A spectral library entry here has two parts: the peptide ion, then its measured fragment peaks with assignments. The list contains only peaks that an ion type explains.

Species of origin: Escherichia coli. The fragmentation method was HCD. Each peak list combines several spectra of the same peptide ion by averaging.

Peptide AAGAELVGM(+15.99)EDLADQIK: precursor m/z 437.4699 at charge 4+
129.103	40	y1-H2O
130.087	61	y1-NH3
143.082	43	b2
147.114	79	y1
200.104	46	b3
243.147	17	a4
244.094	63	internal-DQ
258.110	17	internal-GAE
260.198	44	y2
271.141	19	b4
315.131	25	internal-ADQ
370.246	22	y3-H2O
371.232	54	y3-NH3
382.175	20	b5-H2O
388.257	17	y3
400.182	35	b5
503.285	100	y4
513.270	20	b6
574.321	65	y5
How sure: almost certain

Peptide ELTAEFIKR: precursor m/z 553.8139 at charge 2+
84.045	8	E-H2O immonium
84.081	14	K-NH3 immonium
86.096	100	L/I immonium
102.055	9	a1
120.081	18	F immonium
145.097	8	internal-TA-CO
173.092	9	internal-TA
175.119	22	y1
215.139	26	a2
243.134	7	b2
326.172	7	b3-H2O
432.750	7	y7^2
544.810	6	prec-H2O^2
563.367	9	y4
692.409	7	y5
763.446	8	y6
864.493	12	y7
How sure: almost certain